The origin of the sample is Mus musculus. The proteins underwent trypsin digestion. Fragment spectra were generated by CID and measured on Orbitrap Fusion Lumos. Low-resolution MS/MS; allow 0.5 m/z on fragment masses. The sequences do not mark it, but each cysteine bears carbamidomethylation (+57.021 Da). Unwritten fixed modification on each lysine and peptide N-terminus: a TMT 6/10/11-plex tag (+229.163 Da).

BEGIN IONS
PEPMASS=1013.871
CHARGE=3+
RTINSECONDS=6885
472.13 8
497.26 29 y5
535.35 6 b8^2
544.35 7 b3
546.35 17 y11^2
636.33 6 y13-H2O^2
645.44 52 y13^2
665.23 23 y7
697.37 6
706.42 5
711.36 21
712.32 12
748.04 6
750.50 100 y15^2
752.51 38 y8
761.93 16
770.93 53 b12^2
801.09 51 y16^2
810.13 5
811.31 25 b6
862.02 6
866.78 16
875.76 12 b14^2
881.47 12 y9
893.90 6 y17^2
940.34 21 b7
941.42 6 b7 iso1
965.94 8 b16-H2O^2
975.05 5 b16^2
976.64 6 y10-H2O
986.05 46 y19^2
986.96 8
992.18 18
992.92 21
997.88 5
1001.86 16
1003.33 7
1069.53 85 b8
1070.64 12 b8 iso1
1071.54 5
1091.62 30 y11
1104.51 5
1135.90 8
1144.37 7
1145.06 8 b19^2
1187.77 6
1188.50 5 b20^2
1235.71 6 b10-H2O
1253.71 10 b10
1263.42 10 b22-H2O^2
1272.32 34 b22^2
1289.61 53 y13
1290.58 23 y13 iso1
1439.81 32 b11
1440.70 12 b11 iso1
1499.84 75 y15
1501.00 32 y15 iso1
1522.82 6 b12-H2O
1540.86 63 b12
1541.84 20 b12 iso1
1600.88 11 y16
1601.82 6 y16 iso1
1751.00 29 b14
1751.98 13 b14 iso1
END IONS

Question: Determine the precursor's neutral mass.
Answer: (m/z − 1.00728) × 3 = 3038.591 Da.

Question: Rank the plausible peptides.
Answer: VQSPAVEEPSWTPLPTPLESPAPPAGR
Match confidence: 99%

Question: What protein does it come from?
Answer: N-acetylglutamate synthase, mitochondrial (Nags, Q8R4H7), residues 66 to 92.

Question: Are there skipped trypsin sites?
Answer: None.

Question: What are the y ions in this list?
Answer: y5, y7, y8, y9, y11, y13, y15, y16, y17 and y19.